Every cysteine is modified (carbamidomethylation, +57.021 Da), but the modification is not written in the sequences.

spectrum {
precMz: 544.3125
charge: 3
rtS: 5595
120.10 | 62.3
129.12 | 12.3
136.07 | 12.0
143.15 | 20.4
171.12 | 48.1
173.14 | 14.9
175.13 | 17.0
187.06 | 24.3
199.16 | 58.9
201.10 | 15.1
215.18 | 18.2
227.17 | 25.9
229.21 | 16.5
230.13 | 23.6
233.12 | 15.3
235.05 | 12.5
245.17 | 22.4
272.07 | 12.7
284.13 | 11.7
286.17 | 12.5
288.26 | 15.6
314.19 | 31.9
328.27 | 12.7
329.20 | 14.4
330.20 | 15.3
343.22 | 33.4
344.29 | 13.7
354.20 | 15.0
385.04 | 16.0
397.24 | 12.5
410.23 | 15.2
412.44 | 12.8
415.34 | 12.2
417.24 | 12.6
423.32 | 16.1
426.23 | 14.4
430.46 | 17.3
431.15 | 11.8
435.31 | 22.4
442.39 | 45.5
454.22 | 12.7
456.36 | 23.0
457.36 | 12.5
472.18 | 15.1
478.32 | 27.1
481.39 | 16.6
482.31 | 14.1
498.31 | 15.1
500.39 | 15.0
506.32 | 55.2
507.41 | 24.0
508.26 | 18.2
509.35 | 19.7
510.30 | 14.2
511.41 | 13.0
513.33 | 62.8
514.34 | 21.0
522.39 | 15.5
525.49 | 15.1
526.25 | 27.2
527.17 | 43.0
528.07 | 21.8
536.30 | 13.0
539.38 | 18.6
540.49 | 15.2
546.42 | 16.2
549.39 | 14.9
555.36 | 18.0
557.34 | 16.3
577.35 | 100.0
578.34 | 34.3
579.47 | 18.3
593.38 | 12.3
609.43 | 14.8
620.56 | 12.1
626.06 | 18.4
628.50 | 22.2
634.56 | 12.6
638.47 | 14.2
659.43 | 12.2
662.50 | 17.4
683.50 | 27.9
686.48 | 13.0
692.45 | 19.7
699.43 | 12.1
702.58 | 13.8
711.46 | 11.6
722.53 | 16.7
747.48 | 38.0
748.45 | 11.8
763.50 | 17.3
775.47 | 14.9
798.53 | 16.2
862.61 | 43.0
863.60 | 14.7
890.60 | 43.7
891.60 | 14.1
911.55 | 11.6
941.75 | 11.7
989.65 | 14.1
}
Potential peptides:
- ILSAAVTLDGLAAM[Oxidation]LR, probability 99%
Formula: C71H127N19O22S | Error: +2.0 ppm | Explained intensity: 27% | Cleavages seen: 11 of 15 | Source protein: Multi-pass transmembrane protein (TGME49_219270, A0A125YRY4) | Position in protein: 153-168 | Taxon: Toxoplasma gondii | Precursor neutral mass: 1629.916 Da | Order not shown by the fragments: T7-L8, G10-L11
Explained peaks: y(1)+ 175.13, a(2)+ 199.16, b(2)+ 227.17, y(2)+ 288.26, b(3)+ 314.19, y(3)-H2O+ 417.24, y(3)+ 435.31, b(5)+ 456.36, y(4)+ 506.32, y(4)+ 13C 507.41, b(6)+ 555.36, y(5)+ 577.35, y(5)+ 13C 578.34, b(7)-H2O+ 638.47, y(13)++ 659.43, y(7)+ 747.48, y(7)+ 13C 748.45, y(8)+ 862.61, y(8)+ 13C 863.60

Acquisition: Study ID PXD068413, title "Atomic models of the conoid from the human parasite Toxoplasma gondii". Sample species: Toxoplasma gondii. Cryo-EM structures of the Toxoplasma gondii conoid complexes were determined and conoid proteins identified. Proteomics of isolated conoid preparations (gel-separated, pooled sections) supported protein identification; a single run is deposited. The digestion used trypsin. MS used: Orbitrap Eclipse. Fragment m/z values are accurate only to about 0.5.